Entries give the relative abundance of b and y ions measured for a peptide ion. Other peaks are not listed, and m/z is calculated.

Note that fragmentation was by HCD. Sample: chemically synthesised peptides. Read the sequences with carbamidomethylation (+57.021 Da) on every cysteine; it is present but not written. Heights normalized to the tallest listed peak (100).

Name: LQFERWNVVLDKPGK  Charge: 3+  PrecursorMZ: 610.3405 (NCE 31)
147.1128 <16> y1,
204.1343 <11> y2,
242.1499 <77> b2,
301.1870 <100> y3,
329.2001 <6> y6 2+,
378.7343 <3> y7 2+,
389.2183 <3> b3,
429.2820 <37> y4,
487.7458 <10> b7 2+,
537.2800 <6> b8 2+,
544.3090 <20> y5,
657.3930 <69> y6,
720.9016 <3> y12 2+,
756.4614 <33> y7,
794.4357 <10> y13 2+,
841.9543 <4> b14 2+,
855.5298 <4> y8,
974.4843 <11> b7,
1073.5527 <4> b8,
1400.7321 <3> b11

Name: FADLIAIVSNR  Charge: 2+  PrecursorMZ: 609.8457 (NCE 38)
175.1190 <31> y1,
219.1128 <27> b2,
289.1619 <4> y2,
334.1397 <98> b3,
376.1939 <11> y3,
447.2238 <11> b4,
475.2623 <23> y4,
588.3464 <29> y5,
659.3835 <100> y6,
772.4676 <46> y7,
885.5516 <14> y8,
1000.5786 <27> y9,
1071.6157 <7> y10

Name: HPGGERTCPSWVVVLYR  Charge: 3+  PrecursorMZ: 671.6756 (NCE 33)
175.1190 <15> y1,
235.1190 <27> b2,
338.1823 <3> y2,
451.2664 <6> y3,
550.3348 <8> y4,
633.2776 <2> b11 2+,
649.4032 <17> y5,
732.3461 <3> b13 2+,
748.4716 <12> y6,
861.4432 <10> y14 2+,
889.9540 <34> y15 2+,
934.5509 <5> y7,
938.4803 <100> y16 2+,
1118.6357 <4> y9

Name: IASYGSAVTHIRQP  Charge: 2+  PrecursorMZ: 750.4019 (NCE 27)
116.0706 <2> y1,
185.1284 <24> b2,
244.1292 <5> y2,
272.1605 <23> b3,
400.2303 <44> y3,
435.2238 <3> b4,
461.2669 <3> y8 2+,
492.2453 <3> b5,
504.7829 <7> y9 2+,
513.3143 <24> y4,
533.2936 <20> y10 2+,
579.2773 <2> b6,
614.8253 <34> y11 2+,
628.8409 <16> b12 2+,
650.3733 <30> y5,
658.3413 <100> y12 2+,
692.8702 <65> b13 2+,
693.8599 <46> y13 2+,
749.3828 <6> b8,
751.4210 <70> y6,
850.4894 <31> y7,
921.5265 <23> y8,
987.4894 <12> b10,
1008.5585 <23> y9,
1065.5800 <52> y10,
1100.5735 <14> b11,
1228.6433 <10> y11,
1256.6746 <8> b12,
1315.6753 <14> y12,
1386.7124 <2> y13

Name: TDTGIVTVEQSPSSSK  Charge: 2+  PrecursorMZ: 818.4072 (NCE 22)
147.1128 <3> y1,
217.0819 <4> b2,
234.1448 <5> y2,
318.1296 <5> b3,
321.1768 <3> y3,
375.1510 <14> b4,
408.2089 <2> y4,
488.2351 <55> b5,
505.2617 <31> y5,
587.3035 <46> b6,
592.2937 <28> y6,
688.3512 <14> b7,
710.3699 <18> y14 2+,
720.3522 <17> y7,
787.4196 <17> b8,
849.3948 <67> y8,
916.4622 <8> b9,
948.4633 <33> y9,
1044.5208 <7> b10,
1049.5110 <100> y10,
1131.5529 <14> b11,
1148.5793 <89> y11,
1261.6635 <3> y12,
1318.6849 <8> y13,
1402.6697 <2> b14,
1489.7017 <2> b15

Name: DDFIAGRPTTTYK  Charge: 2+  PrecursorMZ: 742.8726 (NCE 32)
147.1128 <33> y1,
231.0612 <21> b2,
310.1761 <34> y2,
378.1296 <73> b3,
411.2238 <11> y3,
462.2509 <3> y8 2+,
491.2137 <13> b4,
497.7694 <10> y9 2+,
512.2715 <4> y4,
554.3115 <16> y10 2+,
562.2507 <3> b5,
627.8457 <51> y11 2+,
685.3591 <23> y12 2+,
710.3719 <14> y6,
775.3734 <15> b7,
923.4945 <40> y8,
973.4738 <5> b9,
994.5316 <100> y9,
1074.5215 <8> b10,
1107.6157 <27> y10,
1175.5691 <33> b11,
1254.6841 <3> y11,
1338.6324 <20> b12

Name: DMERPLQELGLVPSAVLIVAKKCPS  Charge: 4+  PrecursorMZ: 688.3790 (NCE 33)
106.0499 <8> y1,
203.1026 <22> y2,
247.0747 <4> b2,
363.1333 <6> y3,
435.7105 <9> b7 2+,
457.2672 <16> y13 3+,
491.2282 <6> y4,
500.2318 <14> b8 2+,
532.2184 <6> b4,
557.8363 <4> y10 2+,
585.2846 <11> b10 2+,
619.3232 <11> y5,
641.8267 <5> b11 2+,
685.3972 <100> y13 2+,
690.3604 <12> y6,
734.9315 <20> y14 2+,
742.3552 <9> b6,
789.4287 <15> y7,
791.4734 <6> y15 2+,
819.9842 <22> y16 2+,
835.4805 <8> y23 3+,
870.4138 <11> b7,
902.5128 <11> y8,
999.4564 <28> b8,
1015.5969 <8> y9,
1282.6460 <9> b11

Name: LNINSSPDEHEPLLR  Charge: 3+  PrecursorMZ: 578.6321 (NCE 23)
175.1190 <2> y1,
228.1343 <63> b2,
341.2183 <8> b3,
382.7243 <1> y6 2+,
447.2456 <6> y7 2+,
455.2613 <3> b4,
498.3398 <11> y4,
553.2855 <23> y9 2+,
596.8015 <23> y10 2+,
618.7782 <1> b11 2+,
627.3824 <4> y5,
640.3175 <45> y11 2+,
697.3389 <89> y12 2+,
753.8810 <100> y13 2+,
764.4413 <2> y6,
810.9025 <29> y14 2+,
893.4839 <1> y7,
1105.5636 <5> y9,
1279.6277 <1> y11

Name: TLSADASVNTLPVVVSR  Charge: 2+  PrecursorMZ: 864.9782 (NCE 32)
175.1190 <7> y1,
215.1390 <33> b2,
262.1510 <16> y2,
302.1711 <10> b3,
361.2194 <17> y3,
373.2082 <2> b4,
460.2878 <11> y4,
488.2351 <9> b5,
559.2722 <4> b6,
559.3562 <3> y5,
646.3043 <3> b7,
656.4090 <100> y6,
769.4930 <25> y7,
859.4156 <2> b9,
870.5407 <28> y8,
960.4633 <1> b10,
984.5837 <98> y9,
1083.6521 <44> y10,
1170.6841 <66> y11,
1241.7212 <30> y12,
1356.7482 <25> y13,
1427.7853 <8> y14,
1514.8173 <16> y15

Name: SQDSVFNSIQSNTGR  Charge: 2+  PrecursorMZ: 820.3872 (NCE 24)
175.1190 <5> y1,
216.0979 <22> b2,
232.1404 <8> y2,
331.1248 <21> b3,
333.1881 <8> y3,
418.1569 <13> b4,
447.2310 <10> y4,
517.2253 <16> b5,
534.2631 <36> y5,
662.3217 <45> y6,
664.2937 <6> b6,
712.8419 <2> y13 2+,
775.4057 <21> y7,
778.3366 <5> b7,
862.4377 <36> y8,
865.3687 <6> b8,
976.4807 <52> y9,
978.4527 <6> b9,
1106.5112 <15> b10,
1123.5491 <100> y10,
1193.5433 <3> b11,
1222.6174 <13> y11,
1307.5862 <1> b12,
1309.6495 <12> y12,
1408.6339 <2> b13,
1424.6764 <22> y13